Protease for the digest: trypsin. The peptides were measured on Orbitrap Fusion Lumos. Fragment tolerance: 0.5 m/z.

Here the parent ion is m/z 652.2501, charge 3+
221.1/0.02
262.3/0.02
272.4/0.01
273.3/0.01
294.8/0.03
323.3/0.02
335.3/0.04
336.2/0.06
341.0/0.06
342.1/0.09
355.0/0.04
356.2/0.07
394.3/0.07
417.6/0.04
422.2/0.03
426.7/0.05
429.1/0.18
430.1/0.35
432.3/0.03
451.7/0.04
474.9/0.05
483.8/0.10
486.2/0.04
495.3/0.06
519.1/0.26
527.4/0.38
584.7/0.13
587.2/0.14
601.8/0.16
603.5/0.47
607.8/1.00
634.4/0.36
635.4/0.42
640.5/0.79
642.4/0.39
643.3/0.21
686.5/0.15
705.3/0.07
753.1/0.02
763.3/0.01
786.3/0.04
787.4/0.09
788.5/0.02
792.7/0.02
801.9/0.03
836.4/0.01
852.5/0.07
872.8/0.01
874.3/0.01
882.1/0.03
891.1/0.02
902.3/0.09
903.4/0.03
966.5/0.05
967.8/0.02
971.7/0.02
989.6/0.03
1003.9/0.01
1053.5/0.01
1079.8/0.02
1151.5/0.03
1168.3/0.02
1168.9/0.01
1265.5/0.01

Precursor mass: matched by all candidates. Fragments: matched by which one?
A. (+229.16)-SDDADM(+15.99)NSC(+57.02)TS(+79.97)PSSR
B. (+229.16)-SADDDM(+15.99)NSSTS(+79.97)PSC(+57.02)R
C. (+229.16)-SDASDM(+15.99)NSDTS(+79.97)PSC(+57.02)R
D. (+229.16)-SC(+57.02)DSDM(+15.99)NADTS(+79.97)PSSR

Answer: C

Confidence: secure
Identified fragments: 335.3 -> y2 +C(+57.02)R; 422.2 -> y3 +S; 519.1 -> y4 +P; 686.5 -> y5 +S(+79.97); 787.4 -> y6 +T; 394.3 -> y6++; 902.3 -> y7 +D; 451.7 -> y7++; 989.6 -> y8 +S; 495.3 -> y8++; 432.3 -> b2 +(+229.16)-SD; 705.3 -> b5 +ASD; 852.5 -> b6 +M(+15.99); 966.5 -> b7 +N; 483.8 -> b7++; 1053.5 -> b8 +S; 527.4 -> b8++; 1168.3 -> b9 +D; 584.7 -> b9++; 635.4 -> b10++ +T; 294.8 -> y5-H3PO4++; 634.4 -> y11-H3PO4++; 474.9 -> b7-H2O++; 1151.5 -> b9-NH3; 801.9 -> b13-H2O++; 882.1 -> b14-H2O++; 788.5 -> y6 M+1; 903.4 -> y7 M+1